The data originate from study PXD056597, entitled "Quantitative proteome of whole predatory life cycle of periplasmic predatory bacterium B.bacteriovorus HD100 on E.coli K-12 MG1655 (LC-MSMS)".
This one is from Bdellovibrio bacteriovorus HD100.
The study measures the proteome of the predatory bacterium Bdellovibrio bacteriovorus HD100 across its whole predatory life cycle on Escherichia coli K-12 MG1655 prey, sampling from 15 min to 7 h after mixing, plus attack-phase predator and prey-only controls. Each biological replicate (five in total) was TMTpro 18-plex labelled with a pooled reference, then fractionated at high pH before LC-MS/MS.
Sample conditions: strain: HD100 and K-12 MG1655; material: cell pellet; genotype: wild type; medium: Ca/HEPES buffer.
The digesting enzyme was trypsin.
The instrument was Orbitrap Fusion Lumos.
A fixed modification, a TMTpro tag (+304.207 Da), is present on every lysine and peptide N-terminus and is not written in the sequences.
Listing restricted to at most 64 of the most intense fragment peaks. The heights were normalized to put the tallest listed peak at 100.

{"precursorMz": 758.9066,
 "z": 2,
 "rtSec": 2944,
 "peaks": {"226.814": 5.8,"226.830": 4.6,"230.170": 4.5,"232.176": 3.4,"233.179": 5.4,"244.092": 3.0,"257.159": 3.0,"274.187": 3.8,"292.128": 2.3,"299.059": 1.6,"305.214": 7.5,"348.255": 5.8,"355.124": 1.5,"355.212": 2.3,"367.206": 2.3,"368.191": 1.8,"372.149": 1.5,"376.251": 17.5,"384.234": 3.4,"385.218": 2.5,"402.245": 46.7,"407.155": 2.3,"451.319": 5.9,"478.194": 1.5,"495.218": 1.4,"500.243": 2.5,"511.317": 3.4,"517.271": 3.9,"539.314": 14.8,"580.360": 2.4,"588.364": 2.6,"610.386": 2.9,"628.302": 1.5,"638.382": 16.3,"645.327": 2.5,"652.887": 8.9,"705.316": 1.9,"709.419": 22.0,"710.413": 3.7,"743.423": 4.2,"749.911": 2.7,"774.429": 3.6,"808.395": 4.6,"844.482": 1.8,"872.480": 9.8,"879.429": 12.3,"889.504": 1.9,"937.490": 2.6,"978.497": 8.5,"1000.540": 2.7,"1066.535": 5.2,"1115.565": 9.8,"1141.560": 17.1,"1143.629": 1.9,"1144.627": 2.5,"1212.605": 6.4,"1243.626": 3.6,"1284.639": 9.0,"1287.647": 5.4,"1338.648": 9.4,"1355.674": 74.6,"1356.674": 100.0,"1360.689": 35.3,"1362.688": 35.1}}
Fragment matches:
274.187  y(2) +VR
402.245  y(3) +Q
517.271  y(4) +D
645.327  y(5) +Q
808.395  y(6) +Y
879.429  y(7) +A
978.497  y(8) +V
1141.560  y(9) +Y
376.251  b(1) +A
539.314  b(2) +Y
638.382  b(3) +V
709.419  b(4) +A
872.480  b(5) +Y
1000.540  b(6) +Q
1115.565  b(7) +D
1243.626  b(8) +Q
257.159  y(2)-17
384.234  y(3)-18
385.218  y(3)-17
500.243  y(4)-17
628.302  y(5)-17
348.255  a(1)
511.317  a(2)
610.386  a(3)
844.482  a(5)
372.149  internal-QDQ
407.155  internal-YQD
478.194  internal-AYQD
305.214  cleaved tag
Potential peptides:
#1 AYVAYQDQVR (99%)
Calculated monoisotopic mass: 1515.8006 Da | Precursor mass error: -1.3 ppm | Intensity explained: 39% | Species: Bdellovibrio bacteriovorus